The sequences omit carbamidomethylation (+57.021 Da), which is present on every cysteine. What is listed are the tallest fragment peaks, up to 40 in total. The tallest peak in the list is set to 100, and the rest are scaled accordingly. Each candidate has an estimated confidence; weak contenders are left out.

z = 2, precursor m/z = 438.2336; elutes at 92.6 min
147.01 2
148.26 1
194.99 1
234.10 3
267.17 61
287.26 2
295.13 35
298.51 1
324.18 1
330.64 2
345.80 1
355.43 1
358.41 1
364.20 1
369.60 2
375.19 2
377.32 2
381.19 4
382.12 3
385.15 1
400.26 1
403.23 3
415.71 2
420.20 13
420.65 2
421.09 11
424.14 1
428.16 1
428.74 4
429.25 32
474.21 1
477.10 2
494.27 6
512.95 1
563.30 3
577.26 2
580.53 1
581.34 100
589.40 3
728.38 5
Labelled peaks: [(234.10, "y2 +SK"), (381.19, "y3 +F"), (494.27, "y4 +I"), (581.34, "y5 +S"), (728.38, "y6 +F"), (295.13, "b2 +FF"), (382.12, "b3 +S"), (563.30, "y5-H2O"), (267.17, "a2"), (429.25, "precursor-H2O(2+)")]
Leading candidate: FFSIFSK - 99%
Elemental formula: C45H62N8O10 | Monoisotopic mass: 874.4589 Da | Backbone bonds with an ion: 5 of 6 | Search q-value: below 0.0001 | Order not fixed by the main ion series: S6-K7

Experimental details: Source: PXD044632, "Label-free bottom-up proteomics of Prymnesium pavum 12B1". Source organism: Prymnesium parvum. Experimental condition: strain: 12B1; material: lyophilized cell pellet; extract: tryptic peptides (urea/SDS lysate). The protein sample was treated with trypsin for digestion. The measurements used Orbitrap Fusion as the mass spectrometer and CID for fragmentation. Low-resolution MS/MS; allow 0.5 m/z on fragment masses.